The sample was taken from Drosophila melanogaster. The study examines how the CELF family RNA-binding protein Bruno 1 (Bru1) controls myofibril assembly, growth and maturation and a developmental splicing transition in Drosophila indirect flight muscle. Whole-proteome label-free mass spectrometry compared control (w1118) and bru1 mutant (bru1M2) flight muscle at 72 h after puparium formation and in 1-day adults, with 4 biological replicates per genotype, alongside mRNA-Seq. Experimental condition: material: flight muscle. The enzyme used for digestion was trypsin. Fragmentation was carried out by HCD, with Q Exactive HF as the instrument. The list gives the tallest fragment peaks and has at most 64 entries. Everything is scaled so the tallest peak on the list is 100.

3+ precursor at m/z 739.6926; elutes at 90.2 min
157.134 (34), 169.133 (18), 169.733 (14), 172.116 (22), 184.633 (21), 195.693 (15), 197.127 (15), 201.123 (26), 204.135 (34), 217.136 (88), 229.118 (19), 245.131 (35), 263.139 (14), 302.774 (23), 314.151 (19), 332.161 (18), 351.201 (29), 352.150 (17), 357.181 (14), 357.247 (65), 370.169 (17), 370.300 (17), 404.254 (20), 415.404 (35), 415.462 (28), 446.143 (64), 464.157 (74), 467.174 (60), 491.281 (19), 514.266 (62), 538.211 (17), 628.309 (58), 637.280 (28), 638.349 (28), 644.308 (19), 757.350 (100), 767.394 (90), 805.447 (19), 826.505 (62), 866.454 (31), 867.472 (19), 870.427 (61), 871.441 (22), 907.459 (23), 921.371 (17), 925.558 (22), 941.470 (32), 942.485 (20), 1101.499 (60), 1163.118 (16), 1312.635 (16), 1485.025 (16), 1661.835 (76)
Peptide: MLSVTIDDLQC(+57.02)AIENYFGK
Probability: 99%
Elemental formula: C97H153N23O32S2; Monoisotopic mass: 2216.0493 Da; Explained intensity: 34%; Bond coverage: 10 of 18; Protein: Presequence protease, mitochondrial (CG3107, Q9V9E3); Position in protein: 987-1005; Taxon: Drosophila melanogaster; Neutral mass: 2216.056 Da; Order not fixed by the main ion series: M1-L2, V4-Q10, G18-K19
Identified fragments: y2 204.14, a2 217.14, b2 245.13, b3-H2O 314.15, b3 332.16, y3 351.20, y6-H2O(2+) 370.17, y4 514.27, y5 628.31, y6 757.35, y7 870.43, y8 941.47, y9 1101.50